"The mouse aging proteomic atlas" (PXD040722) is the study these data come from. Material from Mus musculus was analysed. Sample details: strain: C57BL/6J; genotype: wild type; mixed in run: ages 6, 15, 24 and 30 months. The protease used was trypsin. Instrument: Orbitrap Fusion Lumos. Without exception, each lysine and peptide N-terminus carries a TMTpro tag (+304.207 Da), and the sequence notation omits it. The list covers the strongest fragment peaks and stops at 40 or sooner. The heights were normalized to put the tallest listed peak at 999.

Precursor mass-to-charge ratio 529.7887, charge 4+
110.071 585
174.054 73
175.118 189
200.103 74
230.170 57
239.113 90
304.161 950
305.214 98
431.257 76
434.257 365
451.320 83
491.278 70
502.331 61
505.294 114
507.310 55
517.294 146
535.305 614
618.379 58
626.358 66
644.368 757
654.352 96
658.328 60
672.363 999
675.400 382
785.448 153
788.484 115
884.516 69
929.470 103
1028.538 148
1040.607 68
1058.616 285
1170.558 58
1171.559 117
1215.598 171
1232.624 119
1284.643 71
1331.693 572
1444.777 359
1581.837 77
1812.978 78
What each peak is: 110.07 -> immonium H | 175.12 -> y1+ | 239.11 -> int. TH | 304.16 -> y2+ | 305.21 -> intact tag | 434.26 -> b1+ | 507.31 -> a2+ | 517.29 -> b2-H2O+ | 535.31 -> b2+ | 644.37 -> a3+ | 654.35 -> b3-H2O+ | 672.36 -> b3+ | 785.45 -> b4+ | 884.52 -> b5+ | 929.47 -> int. W(diox)YKD | 1215.60 -> y6-NH3+ | 1232.62 -> y6+ | 1331.69 -> y7+ | 1444.78 -> y8+ | 1581.84 -> y9+ | 1812.98 -> b9+
Hits:
- ETHIVW(diox)YKDER (prob. 85%)
Mods: dioxidation on W6
Elemental formula: C83[13C]14H148N20[15N]4O28
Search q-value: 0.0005
Species: Mus musculus
Order not shown by the fragments: W6-D9